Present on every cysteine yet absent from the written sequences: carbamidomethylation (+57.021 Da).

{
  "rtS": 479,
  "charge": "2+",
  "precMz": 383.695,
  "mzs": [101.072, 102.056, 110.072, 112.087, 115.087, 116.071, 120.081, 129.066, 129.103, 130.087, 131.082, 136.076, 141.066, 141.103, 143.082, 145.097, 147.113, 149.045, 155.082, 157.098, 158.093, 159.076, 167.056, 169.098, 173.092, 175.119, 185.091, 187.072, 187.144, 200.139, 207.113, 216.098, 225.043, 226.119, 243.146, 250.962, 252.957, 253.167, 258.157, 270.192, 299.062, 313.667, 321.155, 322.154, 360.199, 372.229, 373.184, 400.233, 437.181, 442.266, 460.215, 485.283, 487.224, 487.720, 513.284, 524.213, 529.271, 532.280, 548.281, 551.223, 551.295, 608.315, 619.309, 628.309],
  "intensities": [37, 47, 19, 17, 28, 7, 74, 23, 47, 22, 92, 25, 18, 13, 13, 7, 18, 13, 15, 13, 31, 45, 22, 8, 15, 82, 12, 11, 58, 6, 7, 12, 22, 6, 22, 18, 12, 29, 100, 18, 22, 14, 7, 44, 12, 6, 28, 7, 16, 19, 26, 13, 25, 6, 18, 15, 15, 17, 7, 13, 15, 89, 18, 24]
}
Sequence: SAGGGVYR [fair]
Fragment matches:
y1 +R 175.119
y5 551.295
y6 +G 608.315
b2 +SA 159.076
b3 +G 216.098
y1-17 158.093
y2-17 321.155
b2-18 141.066
a2 131.082
imm R-17 112.087
imm Y 136.076

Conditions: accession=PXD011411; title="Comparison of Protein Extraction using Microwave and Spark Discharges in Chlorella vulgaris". organism=Chlorella vulgaris. Sample details: material: whole cells; treatment: spark discharge; extract: pellet; time: directly processed. The protease here was trypsin. Mass spectrometer: Q Exactive. Fragmentation method: HCD.